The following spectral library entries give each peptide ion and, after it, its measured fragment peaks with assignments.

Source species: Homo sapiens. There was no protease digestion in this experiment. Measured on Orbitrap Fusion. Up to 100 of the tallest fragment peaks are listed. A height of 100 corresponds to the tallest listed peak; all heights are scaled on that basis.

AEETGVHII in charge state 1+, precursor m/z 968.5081
159.077: 1 = internal TG;
164.082: 1;
173.092: 2 = a2;
173.439: 2;
178.134: 2;
201.088: 8 = b2;
209.140: 2 = internal VH-CO;
213.087: 2 = internal ET-H2O;
220.109: 2;
223.156: 33 = internal HI-CO;
231.098: 2 = internal ET;
237.135: 7 = internal VH;
245.187: 4 = y2;
251.151: 44 = internal HI;
255.135: 2;
258.144: 1 = internal TGV;
259.093: 2 = internal EE;
269.161: 4;
270.109: 2 = internal ETG-H2O;
276.146: 3;
288.119: 1 = internal ETG;
293.125: 2;
294.157: 9 = internal GVH;
329.183: 1;
330.130: 6 = b3;
341.147: 5;
341.182: 3;
342.131: 2;
346.225: 2;
350.219: 4 = internal VHI;
359.156: 1;
359.193: 2;
367.210: 3;
369.177: 3;
379.246: 1;
381.141: 2;
382.246: 40 = y3;
384.177: 3;
387.188: 1 = internal ETGV;
395.205: 10 = internal TGVH;
399.152: 2;
407.241: 5 = internal GVHI;
413.169: 1 = b4-H2O;
422.168: 2;
427.148: 2;
431.177: 3 = b4;
440.216: 4;
452.179: 1;
458.226: 4;
460.205: 2 = a5;
466.241: 1;
470.190: 9 = b5-H2O;
470.225: 2;
478.240: 1;
480.294: 3;
481.313: 2 = y4;
485.226: 3;
488.200: 16 = b5;
496.253: 2;
498.221: 3;
506.236: 4;
508.289: 6;
516.232: 3;
523.215: 1;
524.246: 7;
538.253: 1;
538.335: 4 = y5;
541.264: 4;
542.248: 4;
551.249: 2;
556.262: 2;
559.274: 13 = a6;
569.258: 10 = b6-H2O;
580.237: 4;
587.268: 19 = b6;
595.285: 2;
609.335: 2;
625.254: 3;
635.280: 2;
637.330: 4;
639.385: 6 = y6;
651.313: 3;
653.291: 4;
660.312: 1;
678.323: 5;
679.305: 12;
681.281: 1;
688.307: 3;
696.333: 48 = a7;
706.317: 19 = b7-H2O;
724.328: 100 = b7;
750.416: 1 = y7-H2O;
768.429: 3 = y7;
791.407: 3;
792.391: 2;
809.417: 20 = a8;
819.400: 4 = b8-H2O;
837.411: 27 = b8;
855.423: 3;
950.493: 6 = prec-H2O
Confidence in the match: 0.99

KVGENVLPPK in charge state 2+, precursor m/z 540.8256
101.107: 2 = a1;
102.055: 3 = imm. E;
110.071: 2;
126.055: 10;
129.102: 40 = y1-H2O;
130.087: 1 = y1-NH3;
136.076: 3;
144.066: 2;
147.113: 3 = y1;
153.066: 1;
154.050: 9;
160.861: 1;
171.077: 14;
173.129: 6;
173.437: 2;
173.446: 7;
175.120: 1;
183.149: 6;
187.072: 2;
189.087: 53;
195.113: 2;
201.124: 7;
213.123: 2;
215.140: 4;
217.082: 70;
226.155: 4 = y2-H2O;
242.114: 2;
243.134: 2;
244.166: 24 = y2;
259.424: 2;
268.893: 2;
301.115: 6;
310.178: 3;
316.150: 6;
317.379: 3;
317.409: 2;
317.434: 3;
341.219: 64 = y3;
372.191: 4;
400.183: 7;
404.750: 2;
422.578: 3;
422.618: 3;
422.651: 2;
454.304: 2 = y4;
468.248: 3;
485.283: 28;
496.242: 3;
512.367: 2;
513.270: 5;
528.280: 2 = b5;
549.281: 20;
588.275: 12;
599.353: 6 = a6;
600.311: 24;
610.319: 3 = b6-NH3;
627.346: 23 = b6;
634.265: 4;
652.272: 3;
655.874: 3;
664.309: 31;
683.347: 2;
687.343: 4;
694.639: 2;
701.360: 100;
712.436: 11 = a7;
722.322: 3;
723.404: 4 = b7-NH3;
740.431: 27 = b7;
744.401: 9;
745.414: 3;
747.346: 4;
750.740: 3;
765.357: 78;
800.426: 75;
823.393: 7;
827.439: 3;
853.480: 23 = y8;
864.427: 32;
881.701: 4;
881.800: 5;
911.456: 3;
952.440: 5;
952.547: 17 = y9
Confidence in the match: 0.99

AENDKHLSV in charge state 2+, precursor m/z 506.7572
102.054: 23 = imm. E;
110.071: 18 = imm. H;
112.633: 3;
118.086: 9 = y1;
123.125: 4;
127.086: 3;
128.073: 3;
129.102: 25;
138.054: 4;
154.088: 4;
155.082: 22;
156.076: 3;
159.113: 11;
167.055: 12;
169.053: 4;
173.092: 72 = a2;
173.437: 7;
173.446: 11;
175.087: 9;
177.847: 4;
185.794: 4;
187.108: 12 = y2-H2O;
189.087: 7;
196.086: 4;
201.087: 36 = b2;
205.118: 36 = y2;
231.124: 51;
251.150: 22;
300.063: 25;
302.060: 21;
316.632: 9;
316.660: 13;
316.686: 11;
316.706: 8;
316.740: 7;
356.195: 6;
381.970: 8;
390.703: 6;
403.692: 9;
418.034: 8;
419.995: 20;
420.993: 8;
421.582: 9;
421.619: 11;
448.217: 9 = b8 2+;
455.261: 11 = y4;
461.213: 7;
467.242: 8;
477.221: 29;
521.472: 7;
583.356: 9 = y5;
601.110: 41;
606.263: 17;
608.315: 27;
677.300: 100 = b6-H2O;
806.373: 8;
812.429: 27 = y7;
879.613: 17;
879.719: 9;
945.706: 10;
1000.193: 11
Confidence in the match: 0.99

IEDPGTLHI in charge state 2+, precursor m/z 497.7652
102.055: 8 = imm. E;
104.053: 9;
110.071: 19 = imm. H;
120.081: 3;
126.055: 11;
129.103: 27;
132.102: 3 = y1;
143.118: 2;
144.066: 3;
154.050: 13;
156.077: 4;
160.080: 2;
162.103: 2;
171.077: 13;
185.093: 3;
189.087: 41;
189.124: 3;
197.129: 3;
199.072: 3;
205.101: 2;
215.140: 52 = a2;
216.098: 2;
217.083: 30;
223.156: 9;
226.119: 10;
227.067: 3;
233.096: 4;
234.124: 2;
238.119: 7 = internal PGT-H2O;
243.135: 25 = b2;
244.130: 8;
245.077: 3;
251.151: 16 = y2-H2O;
256.130: 11 = internal PGT;
269.162: 69 = y2;
309.156: 5;
319.188: 9 = y6 2+;
323.208: 3;
327.167: 5;
329.171: 2;
330.113: 3;
333.156: 3;
339.203: 3;
341.219: 6;
345.178: 7;
348.123: 4;
351.204: 6;
352.199: 2 = internal TLH;
353.146: 7;
357.214: 4;
358.161: 7 = b3;
369.214: 8 = internal PGTL;
371.157: 4 = internal DPGT;
381.225: 3;
382.246: 10 = y3;
386.240: 2;
409.220: 4 = internal GTLH;
430.303: 7;
440.252: 9;
456.246: 2;
458.209: 2;
458.262: 14;
460.268: 2;
466.230: 6;
476.219: 6;
478.279: 22;
482.190: 2;
483.293: 6 = y4;
484.242: 4;
488.263: 5;
506.273: 41 = internal PGTLH;
515.283: 3;
522.306: 3 = y5-H2O;
524.284: 15;
540.315: 15 = y5;
545.330: 9;
561.309: 2;
571.292: 14;
589.303: 17;
591.363: 3;
593.304: 6;
595.273: 3 = b6-H2O;
601.347: 3;
603.288: 2;
613.285: 3 = b6;
619.358: 13 = y6-H2O;
621.301: 10;
628.368: 2;
637.369: 100 = y6;
639.312: 2;
646.324: 3;
646.379: 13;
732.336: 2;
734.384: 5 = y7-H2O;
750.344: 4;
752.396: 16 = y7;
759.409: 3;
777.420: 8;
863.428: 5 = b8;
881.440: 8 = y8
Confidence in the match: 0.99